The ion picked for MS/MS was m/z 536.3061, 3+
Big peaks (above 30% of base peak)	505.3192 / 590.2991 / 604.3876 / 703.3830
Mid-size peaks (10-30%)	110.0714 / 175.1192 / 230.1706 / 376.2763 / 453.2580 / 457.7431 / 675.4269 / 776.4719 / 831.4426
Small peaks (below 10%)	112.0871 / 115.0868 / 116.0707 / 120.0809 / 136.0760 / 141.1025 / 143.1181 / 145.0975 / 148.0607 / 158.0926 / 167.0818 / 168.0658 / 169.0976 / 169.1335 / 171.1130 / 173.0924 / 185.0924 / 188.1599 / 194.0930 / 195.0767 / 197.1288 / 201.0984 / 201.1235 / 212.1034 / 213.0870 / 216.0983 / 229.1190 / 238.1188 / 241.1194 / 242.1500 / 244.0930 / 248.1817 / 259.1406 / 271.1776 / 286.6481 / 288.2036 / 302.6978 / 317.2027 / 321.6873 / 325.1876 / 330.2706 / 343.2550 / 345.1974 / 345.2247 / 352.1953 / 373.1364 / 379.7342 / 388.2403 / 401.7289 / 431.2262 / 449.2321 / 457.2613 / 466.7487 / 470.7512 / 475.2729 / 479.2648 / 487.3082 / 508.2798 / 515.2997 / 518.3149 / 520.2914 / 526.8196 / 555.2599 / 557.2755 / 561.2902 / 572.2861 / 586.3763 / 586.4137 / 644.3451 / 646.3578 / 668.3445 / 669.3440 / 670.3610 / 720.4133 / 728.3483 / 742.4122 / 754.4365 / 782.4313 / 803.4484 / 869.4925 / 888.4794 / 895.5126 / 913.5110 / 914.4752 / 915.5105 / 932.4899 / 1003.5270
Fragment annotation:
* 376.2763 = y(1)
* 505.3192 = y(2)
* 604.3876 = y(3)
* 302.6978 = y(3)(2+)
* 675.4269 = y(4)
* 776.4719 = y(5)
* 317.2027 = b(1)
* 388.2403 = b(2)
* 475.2729 = b(3)
* 590.2991 = b(4)
* 703.3830 = b(5)
* 831.4426 = b(6)
* 932.4899 = b(7)
* 1003.5270 = b(8)
* 487.3082 = y(2)-18
* 586.3763 = y(3)-18
* 379.7342 = y(5)-18(2+)
* 457.2613 = b(3)-18
* 572.2861 = b(4)-18
* 914.4752 = b(7)-18
* 803.4484 = a(6)
* 143.1181 = AV-28 internal
* 145.0975 = TA-28 internal
* 171.1130 = AV internal
* 173.0924 = TA internal
* 201.1235 = DL-28 internal
* 229.1190 = DL internal
* 242.1500 = LQ internal
* 230.1706 = intact tag
Leading candidate: (tmt)-SASDLQTAVEK(tmt)
ID confidence: very high
Also possible: nothing close
Modified residues: a TMT 6/10/11-plex tag on the N-terminus and a TMT 6/10/11-plex tag on K11
Formula: C63[13C]8H121N15[15N]2O24
Explained intensity: 60%
Bonds covered: 10 of 10
Organism: Synechococcus elongatus
Order not fixed by the main ion series: none

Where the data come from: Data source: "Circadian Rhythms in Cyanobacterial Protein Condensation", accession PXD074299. The sample originates from Synechococcus elongatus PCC 7942 = FACHB-805. Experimental condition: strain: PCC 7942; time: dawn; extract: insoluble pellet fraction. Digest: trypsin. Instrument and fragmentation method: Orbitrap Fusion Lumos, HCD.